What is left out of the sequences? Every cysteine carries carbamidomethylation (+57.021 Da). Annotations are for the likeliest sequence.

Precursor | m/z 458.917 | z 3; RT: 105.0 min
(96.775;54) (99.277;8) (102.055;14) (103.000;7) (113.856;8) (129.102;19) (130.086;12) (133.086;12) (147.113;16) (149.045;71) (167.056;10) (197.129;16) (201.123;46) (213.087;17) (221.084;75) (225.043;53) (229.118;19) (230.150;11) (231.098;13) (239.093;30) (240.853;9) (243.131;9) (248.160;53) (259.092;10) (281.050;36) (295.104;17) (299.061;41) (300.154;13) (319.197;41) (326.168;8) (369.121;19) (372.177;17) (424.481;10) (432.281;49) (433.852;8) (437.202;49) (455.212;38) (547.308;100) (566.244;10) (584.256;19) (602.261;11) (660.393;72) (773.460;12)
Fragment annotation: y5 (547.31) | y6 (660.39) | y2 (248.16) | y4 (432.28) | internal-LD-CO (201.12) | y3 (319.20) | b4-H2O (455.21) | y1-H2O (129.10) | b5-H2O (584.26) | internal-LD (229.12) | b3 (372.18) | y1 (147.11) | a1 (102.06) | internal-DLA (300.15) | a2 (231.10) | y1-NH3 (130.09) | b5 (602.26) | y2-H2O (230.15) | b2 (259.09) | internal-EL (243.13)
Putative peptide: EELTELLDLATK (99%)
Chemical formula: C60H103N13O23
Monoisotopic mass: 1373.7290 Da
Matched intensity: 50%
Bonds covered: 9 of 11
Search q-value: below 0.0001
Protein's organism: Bacillus subtilis
Residues the ladder does not order: T4-E5

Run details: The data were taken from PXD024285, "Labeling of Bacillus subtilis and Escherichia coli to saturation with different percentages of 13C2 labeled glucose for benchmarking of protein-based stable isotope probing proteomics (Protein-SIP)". The study's record names Escherichia coli and Bacillus subtilis subsp. subtilis 6051-HGW. Benchmark for protein-based stable isotope probing: Escherichia coli and Bacillus subtilis pure cultures were grown to saturation labeling with glucose in which 0 to 10% was replaced by single-carbon labeled 13C2 glucose (eight levels, triplicate cultures). Proteomes were measured to test algorithms estimating 13C content of peptides. Cell pellets lysed in SDS/DTT buffer at 95 °C, FASP tryptic digestion; 400-800 ng peptides on C18 precolumn and 50 cm PepMap C18 column, 140 min gradient, Q Exactive Plus, MS1 resolution 70,000, data-dependent MS/MS. Conditions of this sample: strain: ATCC 6051; material: cells; medium: Bacillus minimal medium with glucose; treatment: glucose-2-13C labeling; dose: 0% 13C2 glucose (natural abundance). Digestion protease: trypsin. Which instrument and fragmentation? Q Exactive Plus and HCD.